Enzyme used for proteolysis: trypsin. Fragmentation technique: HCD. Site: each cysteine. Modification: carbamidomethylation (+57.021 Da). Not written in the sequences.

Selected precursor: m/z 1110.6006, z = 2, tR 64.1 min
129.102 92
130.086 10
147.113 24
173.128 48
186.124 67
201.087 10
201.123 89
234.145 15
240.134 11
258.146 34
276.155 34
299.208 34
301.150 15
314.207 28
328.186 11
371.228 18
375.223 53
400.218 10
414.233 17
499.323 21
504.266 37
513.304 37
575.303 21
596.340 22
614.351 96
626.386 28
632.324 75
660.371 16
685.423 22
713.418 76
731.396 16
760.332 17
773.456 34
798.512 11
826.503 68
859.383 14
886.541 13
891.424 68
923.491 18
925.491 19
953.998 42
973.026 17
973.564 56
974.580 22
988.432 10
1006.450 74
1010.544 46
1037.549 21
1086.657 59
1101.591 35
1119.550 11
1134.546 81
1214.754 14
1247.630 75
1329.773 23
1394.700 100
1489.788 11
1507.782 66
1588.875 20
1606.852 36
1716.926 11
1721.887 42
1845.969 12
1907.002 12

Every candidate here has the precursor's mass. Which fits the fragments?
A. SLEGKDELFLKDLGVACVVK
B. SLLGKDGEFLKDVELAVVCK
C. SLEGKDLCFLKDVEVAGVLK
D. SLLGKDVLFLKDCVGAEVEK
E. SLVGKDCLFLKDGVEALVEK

The answer is SLLGKDVLFLKDCVGAEVEK, option D. A count of matched b and y ions gives 4 for A, 13 for B, 4 for C, 36 for D and 9 for E.

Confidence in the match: 99%
Ion assignments:
129.102 → y1-H2O
130.086 → y1-NH3
147.113 → y1
173.128 → a2
186.124 → int(GK)
201.087 → int(AE)
201.123 → b2
258.146 → y2-H2O
276.155 → y2
299.208 → int(LGK)
301.150 → int(GKD)
314.207 → b3
328.186 → int(DVL)
371.228 → b4
375.223 → y3
400.218 → int(GKDV)
414.233 → int(LGKD)
499.323 → b5
504.266 → y4
575.303 → y5
596.340 → b6-H2O
614.351 → b6
632.324 → y6
685.423 → a7
713.418 → b7
731.396 → y7
798.512 → a8
826.503 → b8
891.424 → y8
923.491 → b17++
925.491 → y16++
953.998 → y17++
973.026 → b18++
973.564 → b9
988.432 → y9-H2O
1006.450 → y9
1010.544 → y18++
1037.549 → b19++
1086.657 → b10
1101.591 → parent-H2O++
1134.546 → y10
1214.754 → b11
1247.630 → y11
1329.773 → b12
1394.700 → y12
1507.782 → y13
1588.875 → b14
1606.852 → y14
1716.926 → b16
1721.887 → y15
1845.969 → b17
1907.002 → y17